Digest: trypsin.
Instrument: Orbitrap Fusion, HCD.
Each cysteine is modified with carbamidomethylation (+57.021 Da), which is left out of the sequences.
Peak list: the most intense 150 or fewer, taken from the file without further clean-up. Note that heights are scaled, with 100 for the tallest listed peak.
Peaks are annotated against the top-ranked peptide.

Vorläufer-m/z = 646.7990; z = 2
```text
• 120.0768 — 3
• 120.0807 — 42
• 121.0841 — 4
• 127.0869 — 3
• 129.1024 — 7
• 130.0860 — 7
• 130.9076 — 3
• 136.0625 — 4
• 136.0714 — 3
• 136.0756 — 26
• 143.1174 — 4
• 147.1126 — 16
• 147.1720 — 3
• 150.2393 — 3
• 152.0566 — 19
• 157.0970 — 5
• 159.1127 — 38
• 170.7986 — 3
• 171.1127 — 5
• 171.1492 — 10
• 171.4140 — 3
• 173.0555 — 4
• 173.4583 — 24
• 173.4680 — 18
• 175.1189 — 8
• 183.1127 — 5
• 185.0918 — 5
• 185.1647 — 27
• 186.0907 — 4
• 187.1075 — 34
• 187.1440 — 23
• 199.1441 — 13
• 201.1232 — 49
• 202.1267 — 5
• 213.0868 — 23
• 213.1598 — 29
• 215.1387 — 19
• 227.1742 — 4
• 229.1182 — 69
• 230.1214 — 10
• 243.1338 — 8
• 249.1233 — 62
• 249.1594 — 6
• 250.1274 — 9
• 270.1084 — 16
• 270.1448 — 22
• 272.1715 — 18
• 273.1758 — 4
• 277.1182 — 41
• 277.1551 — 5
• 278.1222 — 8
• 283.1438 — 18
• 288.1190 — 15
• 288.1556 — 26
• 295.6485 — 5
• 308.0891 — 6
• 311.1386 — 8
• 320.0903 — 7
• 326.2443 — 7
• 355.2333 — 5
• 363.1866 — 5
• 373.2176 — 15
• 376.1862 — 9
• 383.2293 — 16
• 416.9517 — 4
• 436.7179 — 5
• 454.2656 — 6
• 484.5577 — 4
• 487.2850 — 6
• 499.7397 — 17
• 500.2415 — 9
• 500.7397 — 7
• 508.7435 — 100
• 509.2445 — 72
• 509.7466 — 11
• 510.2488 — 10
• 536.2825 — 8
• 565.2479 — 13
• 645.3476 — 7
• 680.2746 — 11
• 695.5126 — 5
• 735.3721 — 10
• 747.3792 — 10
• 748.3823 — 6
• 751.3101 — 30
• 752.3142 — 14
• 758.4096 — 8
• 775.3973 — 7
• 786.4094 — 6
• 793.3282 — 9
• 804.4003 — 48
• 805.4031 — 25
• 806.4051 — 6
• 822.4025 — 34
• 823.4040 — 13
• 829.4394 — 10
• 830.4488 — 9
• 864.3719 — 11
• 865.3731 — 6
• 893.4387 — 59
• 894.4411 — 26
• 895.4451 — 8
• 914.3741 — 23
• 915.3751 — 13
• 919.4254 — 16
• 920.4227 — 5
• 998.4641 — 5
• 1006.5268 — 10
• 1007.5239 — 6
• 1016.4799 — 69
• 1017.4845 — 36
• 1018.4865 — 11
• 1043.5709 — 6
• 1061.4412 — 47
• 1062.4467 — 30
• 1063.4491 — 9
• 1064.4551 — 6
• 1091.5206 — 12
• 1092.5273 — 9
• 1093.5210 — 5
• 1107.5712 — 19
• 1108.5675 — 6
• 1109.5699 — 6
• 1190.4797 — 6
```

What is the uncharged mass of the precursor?
1291.583 Da. Working: subtract the proton mass 1.00728 from the m/z, then multiply by 2.

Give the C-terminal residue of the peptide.
It is arginine (R).

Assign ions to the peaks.
508.7435 is y9^2; 509.2445 is y9^2+i; 1016.4799 is y9; 249.1233 is a2; 804.4003 is y7; 120.0807 is imm. F; 277.1182 is b2; 1017.4845 is y9+i; 136.0756 is imm. Y; 805.4031 is y7+i; 272.1715 is y2; 499.7397 is y9-H2O^2; 919.4254 is y8; 270.1084 is int. PDG; 373.2176 is y3; 1018.4865 is y9+2i; 509.7466 is y9^2+2i; 747.3792 is y6; 510.2488 is y9^2+3i; 500.2415 is y9-H2O^2+i; 250.1274 is a2+i; 536.2825 is y4; 175.1189 is y1; 278.1222 is b2+i; 500.7397 is y9-H2O^2+2i; 806.4051 is y7+2i; 748.3823 is y6+i; 920.4227 is y8+i; 998.4641 is y9-H2O; 273.1758 is y2+i; 121.0841 is imm. F+i

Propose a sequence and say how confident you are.
FEPDGPNYTPR
Chance of being right: 99%
Close rivals: none in contention